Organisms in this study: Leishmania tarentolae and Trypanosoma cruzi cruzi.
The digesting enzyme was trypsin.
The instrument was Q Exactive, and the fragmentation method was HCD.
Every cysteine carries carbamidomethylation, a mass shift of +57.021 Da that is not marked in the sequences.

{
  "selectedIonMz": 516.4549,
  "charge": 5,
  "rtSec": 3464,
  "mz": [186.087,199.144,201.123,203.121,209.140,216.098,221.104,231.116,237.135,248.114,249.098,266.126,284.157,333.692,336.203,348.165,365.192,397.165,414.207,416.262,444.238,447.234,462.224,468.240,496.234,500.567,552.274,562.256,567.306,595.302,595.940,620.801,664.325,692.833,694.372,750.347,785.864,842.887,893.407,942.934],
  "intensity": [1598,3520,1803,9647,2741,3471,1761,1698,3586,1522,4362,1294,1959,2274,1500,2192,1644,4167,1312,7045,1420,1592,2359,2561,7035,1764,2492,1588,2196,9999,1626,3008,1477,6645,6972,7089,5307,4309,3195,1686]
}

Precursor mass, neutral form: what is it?
The neutral mass is 2577.238 Da, from (m/z − 1.00728) × 5.

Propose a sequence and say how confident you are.
VMQHVVVTNADGSHTDRAEDLQR (confidence 0.99)

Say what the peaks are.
{"595.302": "b(5)", "203.121": "a(2)", "750.347": "y(13)(2+)", "416.262": "y(3)", "496.234": "b(4)", "694.372": "b(6)", "692.833": "y(12)(2+)", "785.864": "y(14)(2+)", "842.887": "y(15)(2+)", "397.165": "MQH internal", "237.135": "HV internal", "199.144": "VV internal", "216.098": "TN internal", "893.407": "y(16)(2+)", "620.801": "y(10)(2+)", "209.140": "HV-28 internal", "468.240": "a(4)", "552.274": "y(9)(2+)", "462.224": "y(12)(3+)", "567.306": "a(5)", "201.123": "VT internal", "500.567": "y(13)(3+)", "231.116": "b(2)", "942.934": "y(17)(2+)", "365.192": "QHV internal", "595.940": "y(16)(3+)", "186.087": "NA internal", "562.256": "y(15)(3+)", "336.203": "HVV internal", "664.325": "y(11)(2+)", "444.238": "y(7)(2+)", "414.207": "y(10)(3+)", "266.126": "QH internal"}

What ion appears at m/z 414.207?
m/z 414.207 is labelled y(10)(3+), which refers to the last 10 residues (HTDRAEDLQR), charge 3+.

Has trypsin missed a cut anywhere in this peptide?
The count is 1, after R17.

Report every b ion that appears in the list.
b2, b4, b5 and b6.